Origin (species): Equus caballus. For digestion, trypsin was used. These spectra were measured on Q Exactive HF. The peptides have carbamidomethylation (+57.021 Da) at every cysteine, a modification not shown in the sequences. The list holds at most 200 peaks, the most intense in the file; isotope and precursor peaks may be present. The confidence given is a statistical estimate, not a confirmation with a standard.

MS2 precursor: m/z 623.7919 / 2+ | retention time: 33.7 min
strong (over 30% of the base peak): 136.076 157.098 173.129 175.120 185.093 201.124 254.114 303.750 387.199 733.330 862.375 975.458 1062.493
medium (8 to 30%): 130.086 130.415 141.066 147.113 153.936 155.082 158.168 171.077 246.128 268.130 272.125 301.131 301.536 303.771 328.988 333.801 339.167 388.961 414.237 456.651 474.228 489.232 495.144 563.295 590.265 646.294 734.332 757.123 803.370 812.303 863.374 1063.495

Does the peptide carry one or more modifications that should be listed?
No modification to report.

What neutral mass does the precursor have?
Mass (neutral) 1245.569 Da, computed as (m/z − 1.00728) × 2.

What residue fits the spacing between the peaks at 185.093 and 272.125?
Taking the difference yields 87.032, in agreement with serine (S), residue mass 87.032.

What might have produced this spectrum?
  SPSLESCVPDR 0.99

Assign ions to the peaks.
- 175.120: y1
- 1062.493: y9
- 862.375: y7
- 157.098: a2
- 185.093: b2
- 254.114: b3-H2O
- 733.330: y6
- 975.458: y8
- 173.129: SL-CO internal
- 201.124: SL internal
- 387.199: y3
- 863.374: y7 isotope
- 1063.495: y9 isotope
- 734.332: y6 isotope
- 646.294: y5
- 272.125: b3

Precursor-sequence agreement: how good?
Theoretical m/z 623.7903; mass error +2.6 ppm.

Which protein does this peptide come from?
Prothrombin (F2, F7BFJ1), residues 207 to 217.

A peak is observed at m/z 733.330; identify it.
Peak at m/z 733.330, assigned y6: the last 6 residues (SCVPDR), charge 1+.

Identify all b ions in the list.
b2 and b3.